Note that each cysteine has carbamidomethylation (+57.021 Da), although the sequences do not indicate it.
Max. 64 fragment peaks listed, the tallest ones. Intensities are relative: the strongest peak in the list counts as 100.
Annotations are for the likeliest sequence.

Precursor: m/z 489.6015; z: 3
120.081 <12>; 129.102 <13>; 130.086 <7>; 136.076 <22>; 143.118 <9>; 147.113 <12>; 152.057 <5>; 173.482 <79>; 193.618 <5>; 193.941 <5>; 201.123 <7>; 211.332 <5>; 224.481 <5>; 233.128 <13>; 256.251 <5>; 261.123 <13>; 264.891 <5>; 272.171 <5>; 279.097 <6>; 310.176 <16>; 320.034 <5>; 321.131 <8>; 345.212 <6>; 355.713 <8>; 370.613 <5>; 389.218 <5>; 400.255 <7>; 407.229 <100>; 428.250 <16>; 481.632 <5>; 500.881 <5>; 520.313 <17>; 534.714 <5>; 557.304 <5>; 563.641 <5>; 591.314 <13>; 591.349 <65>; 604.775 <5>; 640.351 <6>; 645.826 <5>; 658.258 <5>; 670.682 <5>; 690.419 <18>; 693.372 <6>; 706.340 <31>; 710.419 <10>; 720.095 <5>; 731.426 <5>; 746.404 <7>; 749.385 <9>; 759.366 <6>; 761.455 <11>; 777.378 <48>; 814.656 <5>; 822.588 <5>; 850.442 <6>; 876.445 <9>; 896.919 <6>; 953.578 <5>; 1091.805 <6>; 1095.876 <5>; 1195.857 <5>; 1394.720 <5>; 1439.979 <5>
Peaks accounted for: y1+ = 147.11, y2+ = 310.18, y3+ = 407.23, y4+ = 520.31, y5+ = 591.35, y6+ = 690.42, y7+ = 761.46, b4+ = 428.25, b5+ = 591.31, b6+ = 706.34, b7+ = 777.38, b8+ = 876.45, y1-H2O+ = 129.10, y1-NH3+ = 130.09, y3-H2O+ = 389.22, b7-H2O+ = 759.37, a4+ = 400.26, a7+ = 749.39, int. PY-CO = 233.13, int. PY = 261.12, int. YD = 279.10, imm. Y = 136.08
Call: KEGLYDAVALPYK
Confidence: 0.99
Alternatives: none
PTMs: none | Calculated monoisotopic mass: 1465.7817 Da | Precursor error: +0.7 ppm | Matched intensity: 59% | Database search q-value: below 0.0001 | Precursor neutral mass: 1465.783 Da

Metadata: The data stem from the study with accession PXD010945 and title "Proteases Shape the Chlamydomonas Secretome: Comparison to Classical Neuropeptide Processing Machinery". Sampled organism(s): Chlamydomonas reinhardtii. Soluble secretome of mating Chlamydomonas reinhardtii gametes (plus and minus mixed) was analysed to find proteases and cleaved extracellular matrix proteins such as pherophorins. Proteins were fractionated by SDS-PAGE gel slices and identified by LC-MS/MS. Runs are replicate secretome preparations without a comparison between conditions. Recorded for this sample: material: soluble secretome of mating gametes; extract: SDS-PAGE gel slice, tryptic digest. Protease: trypsin. Mass spectrometer: Orbitrap Fusion. Fragmentation method: HCD.